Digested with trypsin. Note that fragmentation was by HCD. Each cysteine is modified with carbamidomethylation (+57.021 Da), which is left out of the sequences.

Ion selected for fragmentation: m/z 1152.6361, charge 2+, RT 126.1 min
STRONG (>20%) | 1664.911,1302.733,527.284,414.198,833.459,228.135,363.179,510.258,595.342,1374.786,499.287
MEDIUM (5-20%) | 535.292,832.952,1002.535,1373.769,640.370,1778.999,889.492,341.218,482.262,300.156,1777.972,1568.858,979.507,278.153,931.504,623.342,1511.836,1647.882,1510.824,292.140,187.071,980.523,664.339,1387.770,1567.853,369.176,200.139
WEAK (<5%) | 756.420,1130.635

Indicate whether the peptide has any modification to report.
Negative.

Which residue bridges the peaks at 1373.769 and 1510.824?
A difference of 137.055 is observed; it matches histidine (H), residue mass 137.059.

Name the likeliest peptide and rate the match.
GELNILPGHAPLITTLETGVMK
Certainty: almost certain

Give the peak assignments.
1664.911 y16 | 1302.733 y12 | 527.284 b5 | 414.198 b4 | 833.459 y16^2 13C | 228.135 LN internal | 363.179 PGHA internal | 510.258 b5-NH3 | 499.287 a5 | 535.292 y5 | 832.952 y16^2 | 1002.535 b10 | 1373.769 y13 | 640.370 b6 | 889.492 y17^2 | 341.218 LNI internal | 300.156 b3 | 1777.972 y17 | 979.507 y9 | 278.153 y2 | 931.504 b9 | 623.342 b6-NH3 | 1511.836 y14 13C | 1647.882 y16-NH3 | 1510.824 y14 | 292.140 PGH internal | 187.071 b2 | 664.339 y6 | 1567.853 y15 | 200.139 LN-CO internal

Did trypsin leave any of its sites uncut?
No, none.

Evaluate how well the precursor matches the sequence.
A theoretical m/z of 1152.6352 puts the error at +0.8 ppm.

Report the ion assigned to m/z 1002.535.
The ion at m/z 1002.535 is b10, corresponding to the first 10 residues (GELNILPGHA), charge 1+.